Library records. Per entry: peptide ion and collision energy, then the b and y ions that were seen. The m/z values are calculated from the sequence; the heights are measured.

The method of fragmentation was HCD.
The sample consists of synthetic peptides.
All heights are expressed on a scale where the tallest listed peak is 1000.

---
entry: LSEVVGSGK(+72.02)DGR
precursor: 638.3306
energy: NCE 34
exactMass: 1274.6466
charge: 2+
peakList:
  175.119: 62  # y1
  201.123: 197  # b2
  232.140: 134  # y2
  330.166: 194  # b3
  347.167: 25  # y3
  424.217: 19  # y8^2+
  429.234: 150  # b4
  528.303: 12  # b5
  547.283: 11  # y4
  604.305: 112  # y5
  691.337: 153  # y6
  748.358: 1000  # y7
  847.427: 733  # y8
  946.495: 226  # y9
  1075.538: 91  # y10
  1162.570: 77  # y11

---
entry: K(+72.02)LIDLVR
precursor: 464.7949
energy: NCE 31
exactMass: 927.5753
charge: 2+
peakList:
  175.119: 423  # y1
  274.187: 88  # y2
  314.207: 195  # b2
  364.737: 39  # y6^2+
  387.271: 139  # y3
  427.292: 76  # b3
  502.298: 340  # y4
  542.318: 25  # b4
  615.382: 1000  # y5
  655.403: 26  # b5
  728.466: 318  # y6

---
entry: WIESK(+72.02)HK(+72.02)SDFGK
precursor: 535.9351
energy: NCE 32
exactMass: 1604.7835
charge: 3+
peakList:
  147.113: 1000  # y1
  176.105: 83  # y3^2+
  204.134: 179  # y2
  300.171: 57  # b2
  351.203: 270  # y3
  377.193: 15  # y6^2+
  427.214: 17  # b6^2+
  429.213: 17  # b3
  445.722: 56  # y7^2+
  466.230: 33  # y4
  545.780: 59  # y8^2+
  553.262: 146  # y5
  589.296: 221  # y9^2+
  653.817: 217  # y10^2+
  710.359: 272  # y11^2+
  716.361: 14  # b5
  730.346: 42  # b11^2+
  753.378: 64  # y6
  890.437: 134  # y7

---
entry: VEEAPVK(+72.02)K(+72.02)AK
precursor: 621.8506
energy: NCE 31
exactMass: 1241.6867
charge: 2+
peakList:
  147.113: 247  # y1
  218.150: 75  # y2
  229.118: 804  # b2
  358.161: 398  # b3
  359.229: 4  # y5^2+
  407.755: 467  # y6^2+
  418.266: 127  # y3
  429.198: 146  # b4
  443.274: 55  # y7^2+
  526.251: 14  # b5
  548.798: 15  # b9^2+
  618.382: 240  # y4
  717.451: 43  # y5
  814.503: 1000  # y6
  825.435: 32  # b7
  885.540: 240  # y7
  1014.583: 298  # y8
  1096.589: 3  # b9
  1143.626: 39  # y9

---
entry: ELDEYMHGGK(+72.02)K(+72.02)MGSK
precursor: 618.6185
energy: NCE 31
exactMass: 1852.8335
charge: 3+
peakList:
  147.113: 934  # y1
  211.607: 22  # y4^2+
  234.145: 112  # y2
  243.134: 105  # b2
  291.166: 168  # y3
  422.207: 129  # y4
  440.234: 69  # y7^2+
  468.745: 34  # y8^2+
  488.197: 72  # b8^2+
  516.708: 6  # b9^2+
  537.274: 423  # y9^2+
  602.794: 228  # y10^2+
  622.323: 114  # y5
  684.326: 406  # y11^2+
  748.847: 102  # y12^2+
  806.361: 1000  # y13^2+
  822.439: 16  # y6
  862.903: 15  # y14^2+
  879.460: 176  # y7
  936.482: 170  # y8
  1073.541: 172  # y9

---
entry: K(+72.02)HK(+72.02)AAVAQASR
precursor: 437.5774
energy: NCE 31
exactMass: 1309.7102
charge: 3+
peakList:
  175.119: 1000  # y1
  231.127: 25  # y4^2+
  262.151: 187  # y2
  266.646: 43  # y5^2+
  269.653: 11  # b3^2+
  305.171: 153  # b4^2+
  333.188: 641  # y3
  338.182: 227  # b2
  340.690: 207  # b5^2+
  351.698: 33  # y7^2+
  387.217: 17  # y8^2+
  390.224: 48  # b6^2+
  425.743: 28  # b7^2+
  461.247: 680  # y4
  487.275: 30  # y9^2+
  532.284: 882  # y5
  538.298: 205  # b3
  555.804: 23  # y10^2+
  609.336: 355  # b4
  631.352: 197  # y6
  680.373: 595  # b5
  702.389: 46  # y7
  773.426: 12  # y8
  779.441: 228  # b6
  850.478: 21  # b7

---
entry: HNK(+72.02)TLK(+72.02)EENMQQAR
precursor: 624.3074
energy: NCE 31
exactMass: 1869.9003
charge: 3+
peakList:
  175.119: 668  # y1
  226.616: 21  # b3^2+
  246.156: 322  # y2
  252.109: 238  # b2
  277.140: 41  # b4^2+
  317.160: 143  # y5^2+
  374.215: 355  # y3
  433.740: 117  # b6^2+
  452.225: 241  # b3
  498.261: 24  # b7^2+
  502.273: 670  # y4
  553.273: 227  # b4
  562.783: 39  # b8^2+
  603.283: 203  # y9^2+
  633.314: 594  # y5
  666.357: 723  # b5
  747.357: 1000  # y6
  749.354: 35  # b11^2+
  866.473: 330  # b6
  876.399: 361  # y7
  995.516: 195  # b7
  1005.442: 538  # y8
  1124.558: 135  # b8
  1205.558: 82  # y9
  1238.601: 66  # b9
  1369.642: 15  # b10